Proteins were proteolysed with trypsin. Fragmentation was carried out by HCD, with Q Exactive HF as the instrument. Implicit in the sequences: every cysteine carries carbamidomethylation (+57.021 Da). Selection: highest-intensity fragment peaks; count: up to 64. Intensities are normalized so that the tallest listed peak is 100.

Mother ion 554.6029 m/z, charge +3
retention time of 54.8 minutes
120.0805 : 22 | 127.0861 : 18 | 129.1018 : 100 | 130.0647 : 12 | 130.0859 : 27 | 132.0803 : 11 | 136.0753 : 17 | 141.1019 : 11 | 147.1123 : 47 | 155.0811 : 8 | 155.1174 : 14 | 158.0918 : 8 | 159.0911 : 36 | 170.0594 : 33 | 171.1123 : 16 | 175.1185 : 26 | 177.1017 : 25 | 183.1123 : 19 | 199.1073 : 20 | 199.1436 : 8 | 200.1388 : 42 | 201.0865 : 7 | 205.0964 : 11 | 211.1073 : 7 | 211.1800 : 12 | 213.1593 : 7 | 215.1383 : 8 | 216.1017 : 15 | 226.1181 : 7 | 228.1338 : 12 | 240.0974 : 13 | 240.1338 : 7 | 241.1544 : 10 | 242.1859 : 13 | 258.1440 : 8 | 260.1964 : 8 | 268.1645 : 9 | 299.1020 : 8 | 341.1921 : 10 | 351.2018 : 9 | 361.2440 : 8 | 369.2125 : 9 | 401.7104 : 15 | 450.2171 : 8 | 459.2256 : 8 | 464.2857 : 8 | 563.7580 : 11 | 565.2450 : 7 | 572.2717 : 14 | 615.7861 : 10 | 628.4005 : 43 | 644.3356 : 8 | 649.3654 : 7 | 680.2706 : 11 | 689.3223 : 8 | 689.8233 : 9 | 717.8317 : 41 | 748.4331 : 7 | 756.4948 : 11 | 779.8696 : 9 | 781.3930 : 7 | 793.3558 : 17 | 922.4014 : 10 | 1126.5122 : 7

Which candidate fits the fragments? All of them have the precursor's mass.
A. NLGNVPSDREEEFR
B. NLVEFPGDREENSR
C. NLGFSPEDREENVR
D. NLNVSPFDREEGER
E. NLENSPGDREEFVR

(C)
Counting the matched b and y ions gives 5 for A, 3 for B, 8 for C, 3 for D and 3 for E.

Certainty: 99%
Marked peaks: {"175.12": "y1", "401.71": "y6^2+", "459.23": "y7^2+", "572.27": "y9^2+", "615.79": "y10^2+", "689.32": "y11^2+", "717.83": "y12^2+", "228.13": "b2", "158.09": "y1-NH3", "450.22": "y7-H2O^2+", "1126.51": "y9-NH3", "563.76": "y9-NH3^2+", "211.11": "b2-NH3", "200.14": "a2", "120.08": "Imm-F", "689.82": "y11^2+ isotope"}